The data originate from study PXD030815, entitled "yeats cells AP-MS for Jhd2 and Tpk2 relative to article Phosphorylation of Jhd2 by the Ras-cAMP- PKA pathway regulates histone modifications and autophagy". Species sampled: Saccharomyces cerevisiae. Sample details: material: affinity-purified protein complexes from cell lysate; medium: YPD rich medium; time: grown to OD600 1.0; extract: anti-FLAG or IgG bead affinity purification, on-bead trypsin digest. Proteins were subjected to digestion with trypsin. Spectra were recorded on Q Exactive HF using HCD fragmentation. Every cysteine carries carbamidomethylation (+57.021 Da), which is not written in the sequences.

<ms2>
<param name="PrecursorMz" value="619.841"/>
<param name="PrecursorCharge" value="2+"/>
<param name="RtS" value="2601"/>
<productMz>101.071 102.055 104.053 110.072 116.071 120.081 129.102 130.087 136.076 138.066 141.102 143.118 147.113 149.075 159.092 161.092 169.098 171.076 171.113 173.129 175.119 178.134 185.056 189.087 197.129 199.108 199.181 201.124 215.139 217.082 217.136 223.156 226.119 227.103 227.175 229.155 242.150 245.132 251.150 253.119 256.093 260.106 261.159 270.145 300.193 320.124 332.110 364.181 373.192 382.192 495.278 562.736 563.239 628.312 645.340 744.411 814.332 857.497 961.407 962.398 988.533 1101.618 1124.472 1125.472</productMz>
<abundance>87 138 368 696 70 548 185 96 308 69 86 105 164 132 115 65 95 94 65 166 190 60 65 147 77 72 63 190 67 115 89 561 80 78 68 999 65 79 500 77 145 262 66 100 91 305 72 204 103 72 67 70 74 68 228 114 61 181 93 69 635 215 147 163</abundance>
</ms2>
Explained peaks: 102.055 = imm. E | 104.053 = imm. M | 110.072 = imm. H | 175.119 = y1 | 223.156 = a2 | 251.150 = b2 | 364.181 = b3-18 | 382.192 = b3 | 495.278 = b4 | 628.312 = y5-17 | 645.340 = y5 | 744.411 = y6 | 857.497 = y7 | 988.533 = y8 | 1101.618 = y9
Proposed peptides:
#1 HLMLVPEMLR (99%)
Theoretical neutral mass: 1237.6675 Da
Intensity explained: 39%
Bond coverage: 6 of 9
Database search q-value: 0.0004
From protein: Alpha,alpha-trehalose-phosphate synthase [UDP-forming] 56 kDa subunit (TPS1, Q00764)
Taxon: Saccharomyces cerevisiae
Stretches of unproven order: P6-L9